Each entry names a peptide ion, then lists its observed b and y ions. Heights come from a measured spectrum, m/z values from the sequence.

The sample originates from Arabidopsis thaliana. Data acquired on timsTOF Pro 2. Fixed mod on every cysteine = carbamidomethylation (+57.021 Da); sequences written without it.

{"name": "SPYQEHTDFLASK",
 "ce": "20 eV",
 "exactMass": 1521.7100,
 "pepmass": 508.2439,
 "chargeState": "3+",
 "mz": [418.266, 479.699, 669.820, 680.361, 718.346, 781.409, 1047.510],
 "h": [51, 100, 98, 36, 47, 46, 52],
 "assignment": ["y4", "b8^2", "y11^2", "y6", "y12^2", "y7", "y9"]}

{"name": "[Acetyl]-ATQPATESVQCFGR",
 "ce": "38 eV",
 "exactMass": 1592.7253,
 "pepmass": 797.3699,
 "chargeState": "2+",
 "mz": [215.103, 343.161, 379.209, 440.214, 511.251, 539.240, 612.299, 667.298, 741.341, 766.366, 853.398, 982.441, 1083.489, 1154.526, 1251.579],
 "h": [24, 24, 7, 19, 36, 24, 15, 42, 29, 31, 27, 26, 18, 27, 100],
 "assignment": ["b2", "b3", "y3", "b4", "b5", "y4", "b6", "y5", "b7", "y6", "y7", "y8", "y9", "y10", "y11"]}

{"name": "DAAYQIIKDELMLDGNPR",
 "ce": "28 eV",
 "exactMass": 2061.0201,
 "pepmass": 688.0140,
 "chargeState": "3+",
 "mz": [258.108, 386.215, 401.697, 443.236, 549.230, 558.263, 630.827, 662.314, 671.347, 696.347, 752.889, 775.398, 802.388, 821.435, 902.967, 903.493, 938.485, 1147.563, 1260.647, 1391.688],
 "h": [47, 60, 100, 37, 38, 89, 83, 40, 44, 23, 95, 67, 51, 69, 53, 48, 76, 31, 68, 53],
 "assignment": ["b3", "y3", "y7^2", "y4", "b5", "y5", "b11^2", "b6", "y6", "b12^2", "b13^2", "b7", "y7", "y14^2", "y15^2", "b8", "y16^2", "b10", "b11", "b12"]}

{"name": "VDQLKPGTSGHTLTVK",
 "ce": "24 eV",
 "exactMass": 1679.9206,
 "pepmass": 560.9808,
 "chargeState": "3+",
 "mz": [421.740, 549.301, 561.361, 613.349, 698.420, 733.920, 755.441, 791.433, 1097.595],
 "h": [89, 83, 37, 100, 54, 93, 37, 68, 69],
 "assignment": ["y8^2", "y11^2", "y5", "y12^2", "y6", "y14^2", "y7", "y15^2", "y11"]}

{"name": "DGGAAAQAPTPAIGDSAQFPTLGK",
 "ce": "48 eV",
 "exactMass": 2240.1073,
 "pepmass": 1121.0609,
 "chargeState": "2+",
 "mz": [230.077, 301.114, 515.319, 571.247, 642.284, 662.387, 739.337, 790.446, 861.483, 1008.474, 1120.563, 1121.559, 1401.737, 1599.838, 1670.875],
 "h": [57, 35, 100, 22, 42, 41, 37, 45, 28, 43, 19, 30, 27, 43, 30],
 "assignment": ["b3", "b4", "y5", "b7", "b8", "y6", "b9", "y7", "y8", "b12", "y11", "b13", "y14", "y16", "y17"]}

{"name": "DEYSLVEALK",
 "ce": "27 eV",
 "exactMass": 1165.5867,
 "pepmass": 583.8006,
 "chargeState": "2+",
 "mz": [245.077, 408.140, 460.277, 495.172, 559.345, 672.429, 759.461, 922.524],
 "h": [86, 52, 100, 74, 56, 90, 70, 33],
 "assignment": ["b2", "b3", "y4", "b4", "y5", "y6", "y7", "y8"]}

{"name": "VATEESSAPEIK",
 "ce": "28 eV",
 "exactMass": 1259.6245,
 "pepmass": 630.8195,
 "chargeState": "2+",
 "mz": [401.203, 486.292, 644.361, 731.393, 860.436, 989.479, 1090.526, 1161.563],
 "h": [82, 75, 74, 100, 60, 61, 51, 48],
 "assignment": ["b4", "y4", "y6", "y7", "y8", "y9", "y10", "y11"]}

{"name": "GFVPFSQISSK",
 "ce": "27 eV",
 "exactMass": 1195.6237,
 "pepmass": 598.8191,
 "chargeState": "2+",
 "mz": [304.166, 321.177, 562.320, 649.352, 796.420, 876.461, 893.473, 992.541],
 "h": [38, 70, 86, 66, 53, 22, 100, 25],
 "assignment": ["b3", "y3", "y5", "y6", "y7", "b8", "y8", "y9"]}

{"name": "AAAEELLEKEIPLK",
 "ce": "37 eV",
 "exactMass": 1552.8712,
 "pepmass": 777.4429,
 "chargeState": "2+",
 "mz": [343.161, 357.250, 472.204, 727.471, 856.514, 955.509, 969.598, 1084.552, 1197.636, 1211.725, 1407.773, 1411.804],
 "h": [74, 100, 64, 29, 84, 65, 52, 50, 63, 33, 83, 64],
 "assignment": ["b4", "y3", "b5", "y6", "y7", "b9", "y8", "b10", "b11", "y10", "b13", "y12"]}

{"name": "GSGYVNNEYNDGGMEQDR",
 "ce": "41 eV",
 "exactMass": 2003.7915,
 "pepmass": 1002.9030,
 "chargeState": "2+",
 "mz": [464.214, 547.247, 578.257, 678.288, 792.331, 821.342, 907.357, 1021.400, 1184.464],
 "h": [57, 100, 64, 40, 46, 73, 20, 51, 60],
 "assignment": ["b5", "y4", "b6", "y5", "y7", "b8", "y8", "y9", "y10"]}

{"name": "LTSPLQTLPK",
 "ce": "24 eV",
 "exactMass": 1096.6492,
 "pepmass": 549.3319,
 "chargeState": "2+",
 "mz": [357.250, 458.297, 586.356, 640.366, 699.440, 796.493, 854.498, 883.525, 984.572],
 "h": [90, 64, 91, 100, 64, 83, 98, 63, 20],
 "assignment": ["y3", "y4", "y5", "b6", "y6", "y7", "b8", "y8", "y9"]}